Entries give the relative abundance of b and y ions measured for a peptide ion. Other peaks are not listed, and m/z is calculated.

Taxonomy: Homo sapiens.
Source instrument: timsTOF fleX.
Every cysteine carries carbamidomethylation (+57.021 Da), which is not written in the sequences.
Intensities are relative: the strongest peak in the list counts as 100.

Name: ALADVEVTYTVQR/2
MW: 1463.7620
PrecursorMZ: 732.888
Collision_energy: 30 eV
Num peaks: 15
371.19 56 b4
402.25 52 y3
470.26 36 b5
503.29 70 y4
599.30 31 b6
666.36 48 y5
698.37 17 b7
767.40 100 y6
866.47 37 y7
962.48 57 b9
995.52 35 y8
1094.58 32 y9
1209.61 18 y10
1280.65 31 y11
1290.66 17 b12

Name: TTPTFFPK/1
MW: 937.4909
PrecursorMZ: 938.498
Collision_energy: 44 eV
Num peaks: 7
244.17 100 y2
391.23 73 y3
538.30 11 y4
548.27 51 b5
695.34 76 b6
736.40 87 y6
792.39 38 b7

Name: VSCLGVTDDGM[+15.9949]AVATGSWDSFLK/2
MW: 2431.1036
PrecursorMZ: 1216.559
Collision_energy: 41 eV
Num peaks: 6
260.20 100 y2
717.36 90 b7
1040.50 94 y9
1111.54 75 y10
1281.65 63 y12
1485.70 72 y14

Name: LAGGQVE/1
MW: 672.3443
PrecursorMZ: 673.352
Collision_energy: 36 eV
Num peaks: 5
375.19 58 y3
427.23 85 b5
489.23 59 y5
526.30 92 b6
560.27 100 y6

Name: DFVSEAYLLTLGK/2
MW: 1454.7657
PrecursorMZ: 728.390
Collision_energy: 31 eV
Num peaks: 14
263.10 97 b2
317.22 78 y3
362.17 63 b3
418.27 69 y4
449.20 26 b4
531.35 100 y5
644.43 91 y6
649.28 86 b6
807.50 77 y7
878.53 56 y8
925.43 56 b8
1007.58 36 y9
1094.61 46 y10
1193.68 39 y11

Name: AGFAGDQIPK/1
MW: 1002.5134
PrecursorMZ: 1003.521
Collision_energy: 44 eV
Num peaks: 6
485.31 97 y4
519.22 78 b6
600.34 28 y5
647.28 88 b7
760.36 93 b8
857.42 100 b9

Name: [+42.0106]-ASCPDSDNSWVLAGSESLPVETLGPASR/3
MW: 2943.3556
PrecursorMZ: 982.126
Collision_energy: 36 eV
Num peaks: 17
361.12 100 b3
430.24 19 y4
487.26 58 y5
513.78 71 y10++
573.20 47 b5
600.35 36 y6
701.39 47 y7
785.91 93 y16++
830.44 58 y8
889.30 60 b8
1026.56 20 y10
1028.54 55 y20++
1139.64 35 y11
1162.41 58 b10
1226.67 33 y12
1261.48 35 b11
1292.63 77 y25++

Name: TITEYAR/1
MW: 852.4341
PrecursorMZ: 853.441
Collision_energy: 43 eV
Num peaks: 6
409.22 94 y3
445.23 82 b4
538.26 78 y4
639.31 74 y5
679.33 57 b6
752.39 100 y6